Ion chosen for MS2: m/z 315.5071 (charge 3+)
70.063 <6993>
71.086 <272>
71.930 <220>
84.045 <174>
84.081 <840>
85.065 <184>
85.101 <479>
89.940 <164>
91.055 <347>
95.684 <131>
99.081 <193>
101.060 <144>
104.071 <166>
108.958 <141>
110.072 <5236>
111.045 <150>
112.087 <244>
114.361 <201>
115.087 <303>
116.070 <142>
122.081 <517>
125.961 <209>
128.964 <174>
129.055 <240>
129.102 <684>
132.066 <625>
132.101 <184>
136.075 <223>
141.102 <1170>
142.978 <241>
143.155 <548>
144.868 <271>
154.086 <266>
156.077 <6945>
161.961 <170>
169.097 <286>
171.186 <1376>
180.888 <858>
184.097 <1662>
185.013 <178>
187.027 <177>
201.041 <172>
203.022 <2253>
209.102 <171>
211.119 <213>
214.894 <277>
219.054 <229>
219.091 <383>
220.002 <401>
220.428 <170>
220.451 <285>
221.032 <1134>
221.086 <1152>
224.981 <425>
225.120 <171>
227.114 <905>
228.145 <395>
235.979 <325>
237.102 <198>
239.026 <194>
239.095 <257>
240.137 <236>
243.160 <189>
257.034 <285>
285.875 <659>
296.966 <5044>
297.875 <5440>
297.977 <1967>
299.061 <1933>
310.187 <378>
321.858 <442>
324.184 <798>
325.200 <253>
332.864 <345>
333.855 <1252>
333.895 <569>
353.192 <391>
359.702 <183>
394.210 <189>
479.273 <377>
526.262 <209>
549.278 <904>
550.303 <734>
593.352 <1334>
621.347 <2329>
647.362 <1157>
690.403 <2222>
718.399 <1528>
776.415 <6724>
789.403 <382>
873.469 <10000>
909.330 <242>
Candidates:
1. APARPGPAAH 99%
Mods: none; Calculated mass: 943.4988 Da; Error: +0.7 ppm; Bond coverage: 8 of 9; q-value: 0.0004; Species: Homo sapiens
Ions assigned: 70.063 imm(P) | 110.072 imm(H) | 112.087 imm(R-NH3) | 141.102 a2 | 156.077 y1 | 169.097 b2 | 209.102 y2-H2O | 227.114 y2 | 228.145 internal AR | 240.137 b3 | 324.184 b7++ | 325.200 internal PAR | 353.192 y7++ | 359.702 b8++ | 394.210 internal PGPAA | 479.273 internal PARPG | 549.278 y6 | 550.303 b6 | 647.362 b7 | 690.403 a8 | 718.399 b8 | 776.415 y8 | 873.469 y9

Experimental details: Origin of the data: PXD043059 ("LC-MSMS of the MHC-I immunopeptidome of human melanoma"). organism=Homo sapiens. Sample details: extract: MHC class I immunoprecipitated peptides. The peptides went into the measurement without being digested by a protease. Instrument used: orbitrap.